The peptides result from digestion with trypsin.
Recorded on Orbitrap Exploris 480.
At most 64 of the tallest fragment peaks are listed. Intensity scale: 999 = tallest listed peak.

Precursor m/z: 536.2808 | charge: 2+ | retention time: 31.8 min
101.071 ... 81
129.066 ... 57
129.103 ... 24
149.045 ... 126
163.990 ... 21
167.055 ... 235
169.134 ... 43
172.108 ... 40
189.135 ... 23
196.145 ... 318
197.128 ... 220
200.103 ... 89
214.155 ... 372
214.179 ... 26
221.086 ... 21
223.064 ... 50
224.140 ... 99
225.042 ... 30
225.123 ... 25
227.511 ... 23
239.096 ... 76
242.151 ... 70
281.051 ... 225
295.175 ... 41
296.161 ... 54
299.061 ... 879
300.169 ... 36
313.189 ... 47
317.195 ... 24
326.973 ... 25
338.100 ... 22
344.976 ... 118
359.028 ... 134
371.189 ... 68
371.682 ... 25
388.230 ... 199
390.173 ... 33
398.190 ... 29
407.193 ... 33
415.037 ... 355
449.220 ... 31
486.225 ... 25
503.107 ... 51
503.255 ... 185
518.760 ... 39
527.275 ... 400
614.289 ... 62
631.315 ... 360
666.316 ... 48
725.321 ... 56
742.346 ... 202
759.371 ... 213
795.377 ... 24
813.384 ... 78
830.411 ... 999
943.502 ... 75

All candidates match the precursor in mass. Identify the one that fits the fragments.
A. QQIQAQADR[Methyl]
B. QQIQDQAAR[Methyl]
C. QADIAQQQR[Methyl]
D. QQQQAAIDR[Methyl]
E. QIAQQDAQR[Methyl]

E: QIAQQDAQR[Methyl]. b and y ions that find a matching peak: 3 for A, 2 for B, 4 for C, 2 for D and 10 for E.

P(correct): 0.90
Interpreted peaks: 189.135 = y1, 317.195 = y2, 388.230 = y3, 503.255 = y4, 631.315 = y5, 759.371 = y6, 830.411 = y7, 943.502 = y8, 242.151 = b2, 313.189 = b3, 172.108 = y1-NH3, 300.169 = y2-NH3, 486.225 = y4-NH3, 614.289 = y5-NH3, 742.346 = y6-NH3, 371.189 = y6-H2O²⁺, 371.682 = y6-NH3²⁺, 813.384 = y7-NH3, 407.193 = y7-NH3²⁺, 224.140 = b2-H2O, 225.123 = b2-NH3, 295.175 = b3-H2O, 296.161 = b3-NH3, 666.316 = b6-H2O, 101.071 = a1, 214.155 = a2, 527.275 = precursor-H2O²⁺, 200.103 = internal-AQ